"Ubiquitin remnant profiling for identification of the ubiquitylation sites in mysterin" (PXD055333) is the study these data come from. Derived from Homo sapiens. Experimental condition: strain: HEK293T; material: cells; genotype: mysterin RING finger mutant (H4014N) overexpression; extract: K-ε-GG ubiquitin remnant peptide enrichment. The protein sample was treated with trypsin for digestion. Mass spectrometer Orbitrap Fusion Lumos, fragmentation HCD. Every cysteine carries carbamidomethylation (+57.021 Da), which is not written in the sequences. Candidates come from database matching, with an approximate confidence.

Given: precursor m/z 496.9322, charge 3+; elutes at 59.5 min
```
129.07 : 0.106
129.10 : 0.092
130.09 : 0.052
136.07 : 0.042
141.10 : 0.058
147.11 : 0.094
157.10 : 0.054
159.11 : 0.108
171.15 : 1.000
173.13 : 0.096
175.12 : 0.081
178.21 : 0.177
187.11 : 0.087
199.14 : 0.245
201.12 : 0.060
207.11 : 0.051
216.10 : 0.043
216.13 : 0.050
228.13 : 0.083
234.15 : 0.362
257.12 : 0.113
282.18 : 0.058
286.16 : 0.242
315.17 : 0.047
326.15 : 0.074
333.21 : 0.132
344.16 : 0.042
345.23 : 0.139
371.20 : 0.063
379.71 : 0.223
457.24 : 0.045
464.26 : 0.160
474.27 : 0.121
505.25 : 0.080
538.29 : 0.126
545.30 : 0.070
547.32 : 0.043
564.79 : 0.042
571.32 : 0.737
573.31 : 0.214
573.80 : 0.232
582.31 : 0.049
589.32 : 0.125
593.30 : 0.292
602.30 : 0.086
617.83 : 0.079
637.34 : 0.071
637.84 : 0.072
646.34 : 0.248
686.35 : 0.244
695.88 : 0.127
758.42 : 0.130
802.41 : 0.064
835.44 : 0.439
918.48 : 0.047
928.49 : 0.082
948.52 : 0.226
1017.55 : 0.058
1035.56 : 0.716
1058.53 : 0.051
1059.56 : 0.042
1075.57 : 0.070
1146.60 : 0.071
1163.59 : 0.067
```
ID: VSLNFK(+114.04)DPEAVR
Certainty: secure
Runners-up: none in contention
Mods: a diglycine remnant of ubiquitin on K6
Error: +1.0 ppm
Share of listed intensity explained: 25%
Bonds covered: 8 of 11
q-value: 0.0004
Precursor neutral mass: 1487.775 Da
Fragment assignments: a2 = 159.11; y1 = 175.12; b2 = 187.11; b3-H2O = 282.18; y5^2+ = 286.16; int SLN = 315.17; y3 = 345.23; y4-NH3 = 457.24; y4 = 474.27; y8^2+ = 538.29; y5 = 571.32; int FK(+114.04)DP = 602.30; y6 = 686.35; b7 = 918.48; y7 = 928.49; y8-NH3 = 1058.53; y8 = 1075.57